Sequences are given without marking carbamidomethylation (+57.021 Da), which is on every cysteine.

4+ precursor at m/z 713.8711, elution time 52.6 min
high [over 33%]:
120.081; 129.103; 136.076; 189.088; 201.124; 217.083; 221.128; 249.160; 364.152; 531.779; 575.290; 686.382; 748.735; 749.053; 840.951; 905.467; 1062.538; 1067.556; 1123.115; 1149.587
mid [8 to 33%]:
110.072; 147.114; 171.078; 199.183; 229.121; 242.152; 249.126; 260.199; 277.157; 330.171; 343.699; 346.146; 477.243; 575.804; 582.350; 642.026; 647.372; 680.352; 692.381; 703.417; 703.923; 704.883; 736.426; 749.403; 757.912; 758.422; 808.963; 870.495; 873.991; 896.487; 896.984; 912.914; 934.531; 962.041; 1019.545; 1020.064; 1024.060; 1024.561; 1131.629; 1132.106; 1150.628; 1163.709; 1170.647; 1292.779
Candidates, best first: {"FTDLIQSGSFQLHLDSKTFPAETIR at M+1": "90%"}
Modified residues: none
Chemical formula: C129H199N33O40
Theoretical neutral mass: 2850.4552 Da
Backbone bonds with an ion: 8 of 24
Protein: Thyroglobulin (TG, P01266)
Residues: 1399-1423
Protein's organism: Homo sapiens
Neutral mass: 2851.455 Da (M+1 peak)
Matched peaks: 110.072 (imm(H)), 120.081 (imm(F)), 221.128 (a2), 249.126 (b2), 330.171 (internal TDL), 343.699 (y6++), 346.146 (b3-H2O), 364.152 (b3), 477.243 (b4), 686.382 (y6), 749.403 (y13-NH3++), 757.912 (y13++), 1024.060 (y18++), 1024.561 (y18++ iso1), 1067.556 (y19++), 1131.629 (y10-H2O), 1132.106 (b20++)

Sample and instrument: Organism of origin: Homo sapiens. The peptides come from proteins digested with trypsin. The method of fragmentation was HCD.